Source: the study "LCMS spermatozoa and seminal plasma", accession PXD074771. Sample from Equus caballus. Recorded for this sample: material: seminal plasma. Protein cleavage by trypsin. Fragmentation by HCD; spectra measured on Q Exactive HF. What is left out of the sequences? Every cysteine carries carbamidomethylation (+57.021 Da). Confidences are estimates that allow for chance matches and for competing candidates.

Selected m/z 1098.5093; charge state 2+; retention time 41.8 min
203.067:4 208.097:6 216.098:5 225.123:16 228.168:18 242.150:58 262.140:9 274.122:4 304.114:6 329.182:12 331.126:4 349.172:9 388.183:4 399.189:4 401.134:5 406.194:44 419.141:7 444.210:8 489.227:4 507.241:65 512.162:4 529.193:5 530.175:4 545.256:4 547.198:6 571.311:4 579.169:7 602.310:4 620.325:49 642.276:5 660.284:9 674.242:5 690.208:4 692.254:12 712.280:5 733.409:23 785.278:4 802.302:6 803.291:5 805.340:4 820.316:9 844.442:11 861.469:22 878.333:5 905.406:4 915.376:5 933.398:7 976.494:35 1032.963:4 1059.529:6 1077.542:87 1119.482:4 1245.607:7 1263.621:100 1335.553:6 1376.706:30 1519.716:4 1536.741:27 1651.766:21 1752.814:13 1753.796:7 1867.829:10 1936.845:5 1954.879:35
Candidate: LQSDTDCLWTDQLLTGSDK (prob. 99%)
Theoretical neutral mass: 2195.0052 Da | Precursor error: -0.5 ppm | Cleavages seen: 16 of 18 | Source protein: Metalloproteinase inhibitor 1 (TIMP1, O02722) | Protein positions: 162-180
Marked peaks: 262.140 [y2+] | 349.172 [y3+] | 406.194 [y4+] | 507.241 [y5+] | 620.325 [y6+] | 733.409 [y7+] | 861.469 [y8+] | 976.494 [y9+] | 1077.542 [y10+] | 1263.621 [y11+] | 1376.706 [y12+] | 1536.741 [y13+] | 1651.766 [y14+] | 1752.814 [y15+] | 1867.829 [y16+] | 1954.879 [y17+] | 242.150 [b2+] | 329.182 [b3+] | 444.210 [b4+] | 545.256 [b5+] | 660.284 [b6+] | 820.316 [b7+] | 933.398 [b8+] | 1119.482 [b9+] | 1335.553 [b11+] | 388.183 [y4-H2O+] | 489.227 [y5-H2O+] | 602.310 [y6-H2O+] | 844.442 [y8-NH3+] | 1059.529 [y10-H2O+] | 1245.607 [y11-H2O+] | 1519.716 [y13-NH3+] | 1936.845 [y17-H2O+] | 1032.963 [y18-H2O++] | 225.123 [b2-NH3+] | 642.276 [b6-H2O+] | 802.302 [b7-H2O+] | 803.291 [b7-NH3+] | 905.406 [a8+] | 203.067 [internal SD] | 216.098 [internal QS] | 274.122 [internal CL] | 304.114 [internal SDT] | 331.126 [internal QSD] | 419.141 [internal SDTD]